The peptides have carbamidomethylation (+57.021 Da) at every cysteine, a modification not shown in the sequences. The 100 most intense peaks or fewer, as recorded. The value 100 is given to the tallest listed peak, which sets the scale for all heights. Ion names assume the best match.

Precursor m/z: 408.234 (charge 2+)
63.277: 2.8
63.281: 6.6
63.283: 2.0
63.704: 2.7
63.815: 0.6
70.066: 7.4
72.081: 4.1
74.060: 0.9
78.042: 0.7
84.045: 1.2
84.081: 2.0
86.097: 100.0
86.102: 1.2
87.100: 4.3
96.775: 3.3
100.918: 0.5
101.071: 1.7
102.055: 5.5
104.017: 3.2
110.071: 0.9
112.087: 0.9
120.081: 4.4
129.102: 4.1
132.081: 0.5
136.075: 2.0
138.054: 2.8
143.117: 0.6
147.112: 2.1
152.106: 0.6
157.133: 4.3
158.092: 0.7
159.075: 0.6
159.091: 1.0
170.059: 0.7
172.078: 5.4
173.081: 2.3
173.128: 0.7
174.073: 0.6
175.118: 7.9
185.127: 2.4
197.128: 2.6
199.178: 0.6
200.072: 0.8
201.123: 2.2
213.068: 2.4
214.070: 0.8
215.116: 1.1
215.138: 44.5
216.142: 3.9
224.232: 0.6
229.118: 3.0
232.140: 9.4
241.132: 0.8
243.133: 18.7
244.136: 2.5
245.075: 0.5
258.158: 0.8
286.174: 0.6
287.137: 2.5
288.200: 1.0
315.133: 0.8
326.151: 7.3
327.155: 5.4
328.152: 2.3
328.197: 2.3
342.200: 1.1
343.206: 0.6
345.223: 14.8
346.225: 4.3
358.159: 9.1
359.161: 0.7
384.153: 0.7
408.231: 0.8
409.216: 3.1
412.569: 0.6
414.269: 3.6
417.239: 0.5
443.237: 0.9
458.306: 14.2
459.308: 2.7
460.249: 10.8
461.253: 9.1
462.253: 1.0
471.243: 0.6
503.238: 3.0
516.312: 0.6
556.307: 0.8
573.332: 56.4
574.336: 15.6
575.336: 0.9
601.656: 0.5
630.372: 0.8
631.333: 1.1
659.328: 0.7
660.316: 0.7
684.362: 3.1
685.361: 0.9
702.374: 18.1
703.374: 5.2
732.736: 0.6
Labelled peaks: immonium E-H2O 84.045, immonium L/I 86.097, immonium L/I 13C 87.100, immonium E 102.055, immonium R-NH3 112.087, y1-NH3 158.092, y1 175.118, int DL-CO 201.123, a2 215.138, a2 13C 216.142, int DL 229.118, y2 232.140, b2 243.133, b2 13C 244.136, int ED 245.075, y3-NH3 328.197, int DLI 342.200, y3 345.223, y3 13C 346.225, b3 358.159, b3 13C 359.161, precursor^2 408.231, y4 458.306, y4 13C 459.308, b4 471.243, y5-NH3 556.307, y5 573.332, y5 13C 574.336, y5 13C2 575.336, y6-H2O 684.362, y6-H2O 13C 685.361, y6 702.374, y6 13C 703.374
Suggested sequence: LEDLIGR
Estimated probability: 98%
Theoretical neutral mass: 814.4549 Da
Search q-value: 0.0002
Observed mass: 814.453 Da
Order not shown by the fragments: none

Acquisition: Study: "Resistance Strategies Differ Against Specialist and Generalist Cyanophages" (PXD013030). Sample details: organism: Synechococcus; treatment: cyanophage infection. The protease used was trypsin. Precursors were fragmented using HCD; instrument: Q Exactive.